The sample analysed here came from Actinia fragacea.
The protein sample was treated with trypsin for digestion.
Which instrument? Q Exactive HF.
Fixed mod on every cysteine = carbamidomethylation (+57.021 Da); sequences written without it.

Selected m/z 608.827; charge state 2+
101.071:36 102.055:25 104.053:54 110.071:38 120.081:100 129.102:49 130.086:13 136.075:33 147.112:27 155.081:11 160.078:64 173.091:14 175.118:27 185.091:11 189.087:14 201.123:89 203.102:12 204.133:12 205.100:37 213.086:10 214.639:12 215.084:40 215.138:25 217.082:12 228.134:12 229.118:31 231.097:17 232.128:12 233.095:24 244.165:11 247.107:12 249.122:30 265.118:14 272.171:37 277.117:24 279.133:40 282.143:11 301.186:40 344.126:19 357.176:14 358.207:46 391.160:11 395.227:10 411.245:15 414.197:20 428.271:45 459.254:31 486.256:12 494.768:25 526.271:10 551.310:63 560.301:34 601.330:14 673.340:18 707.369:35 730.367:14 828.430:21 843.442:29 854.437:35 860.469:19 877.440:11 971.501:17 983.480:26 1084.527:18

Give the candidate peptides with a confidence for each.
DIQGIFDRPR
Match probability: 99%

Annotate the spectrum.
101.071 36 imm. Q
102.055 25 none
104.053 54 none
110.071 38 none
120.081 100 imm. F
129.102 49 none
130.086 13 none
136.075 33 none
147.112 27 none
155.081 11 none
160.078 64 none
173.091 14 none
175.118 27 y1
185.091 11 none
189.087 14 none
201.123 89 a2
203.102 12 none
204.133 12 none
205.100 37 none
213.086 10 none
214.639 12 none
215.084 40 none
215.138 25 none
217.082 12 none
228.134 12 none
229.118 31 b2
231.097 17 none
232.128 12 none
233.095 24 none
244.165 11 none
247.107 12 none
249.122 30 none
265.118 14 none
272.171 37 y2
277.117 24 none
279.133 40 none
282.143 11 none
301.186 40 none
344.126 19 none
357.176 14 b3
358.207 46 none
391.160 11 none
395.227 10 none
411.245 15 y3-NH3
414.197 20 b4
428.271 45 y3
459.254 31 none
486.256 12 y8-NH3²⁺
494.768 25 y8²⁺
526.271 10 y4-NH3
551.310 63 y9²⁺
560.301 34 none
601.330 14 none
673.340 18 y5-NH3
707.369 35 none
730.367 14 none
828.430 21 none
843.442 29 y7-NH3
854.437 35 none
860.469 19 y7
877.440 11 none
971.501 17 y8-NH3
983.480 26 none
1084.527 18 none
Likely co-fragmented peptide: MTEFFTTGPGK (2+, m/z 608.29): 147.112 -> y1, 204.133 -> y2, 233.095 -> b2, 301.186 -> y3, 358.207 -> y4, 459.254 -> y5, 560.301 -> y6, 707.369 -> y7, 854.437 -> y8, 983.480 -> y9, 1084.527 -> y10